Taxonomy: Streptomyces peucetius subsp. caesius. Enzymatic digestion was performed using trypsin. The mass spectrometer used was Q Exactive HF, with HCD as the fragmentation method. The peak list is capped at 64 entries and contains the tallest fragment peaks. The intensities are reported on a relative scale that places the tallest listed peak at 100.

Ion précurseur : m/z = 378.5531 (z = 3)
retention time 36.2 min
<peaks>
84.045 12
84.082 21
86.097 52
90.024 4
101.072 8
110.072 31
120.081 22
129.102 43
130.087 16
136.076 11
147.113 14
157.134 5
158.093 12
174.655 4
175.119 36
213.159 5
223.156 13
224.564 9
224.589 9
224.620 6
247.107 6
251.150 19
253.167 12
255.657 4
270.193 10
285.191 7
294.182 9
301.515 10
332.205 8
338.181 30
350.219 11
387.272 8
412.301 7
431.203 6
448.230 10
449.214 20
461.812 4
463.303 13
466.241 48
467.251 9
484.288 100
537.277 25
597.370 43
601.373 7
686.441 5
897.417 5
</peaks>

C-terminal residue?
Residue: arginine (R).

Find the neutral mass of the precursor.
First m/z − 1.00728, then × 3: 1132.637 Da.

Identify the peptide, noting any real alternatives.
1) LRVDLAQYR | 0.99

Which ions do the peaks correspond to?
84.045 = imm Q-NH3, 86.097 = imm L/I, 101.072 = imm Q, 136.076 = imm Y, 158.093 = y1-NH3, 175.119 = y1, 253.167 = b2-NH3, 270.193 = b2, 338.181 = y2, 448.230 = y3-H2O, 449.214 = y3-NH3, 466.241 = y3, 484.288 = b4, 537.277 = y4, 597.370 = b5

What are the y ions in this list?
y1, y2, y3 and y4.